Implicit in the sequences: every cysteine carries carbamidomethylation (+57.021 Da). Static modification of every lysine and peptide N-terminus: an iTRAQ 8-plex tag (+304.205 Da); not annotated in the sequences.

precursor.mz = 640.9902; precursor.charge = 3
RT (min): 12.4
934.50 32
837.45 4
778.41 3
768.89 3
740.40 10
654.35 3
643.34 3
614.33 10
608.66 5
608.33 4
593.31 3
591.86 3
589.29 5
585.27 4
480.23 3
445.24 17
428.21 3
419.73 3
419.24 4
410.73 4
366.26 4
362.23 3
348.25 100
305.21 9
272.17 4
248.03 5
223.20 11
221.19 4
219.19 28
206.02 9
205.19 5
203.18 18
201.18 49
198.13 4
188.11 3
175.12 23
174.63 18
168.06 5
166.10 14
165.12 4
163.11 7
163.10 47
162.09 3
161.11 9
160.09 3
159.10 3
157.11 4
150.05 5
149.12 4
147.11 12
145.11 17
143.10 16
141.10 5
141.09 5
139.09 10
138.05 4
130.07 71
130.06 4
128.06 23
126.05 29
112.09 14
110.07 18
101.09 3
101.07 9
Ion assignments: {"immonium R-17": 112.09, "y1-18": 157.11, "y1": 175.12, "b1": 362.23, "b6^2": 410.73, "b7-98^2": 445.24, "b4": 593.31, "precursor-98^3": 608.33, "precursor-98^3 iso1": 608.66, "y6": 643.34, "y7": 740.40, "y8": 837.45, "y9": 934.50}
Potential peptides:
- GGSSARS[Phospho]PPPPSANVR: probable, 90%
Theoretical neutral mass: 1919.9521 Da; Precursor error: -1.8 ppm; Share of listed intensity explained: 16%; Bond coverage: 8 of 15; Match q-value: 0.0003; Order taken from the database: G2-S4, A5-R6, P11-V15

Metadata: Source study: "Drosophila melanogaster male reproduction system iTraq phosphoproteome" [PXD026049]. The biological source of the sample is Drosophila melanogaster. Recorded for this sample: material: male reproductive system (testis, accessory gland, ejaculatory duct, ejaculatory bulb); extract: TiO2 phosphopeptide enrichment; mixed conditions: Wolbachia wMel-infected and uninfected males, 3 replicates each. Digestion: trypsin. The mass spectrometer used was Q Exactive HF, with HCD as the fragmentation method.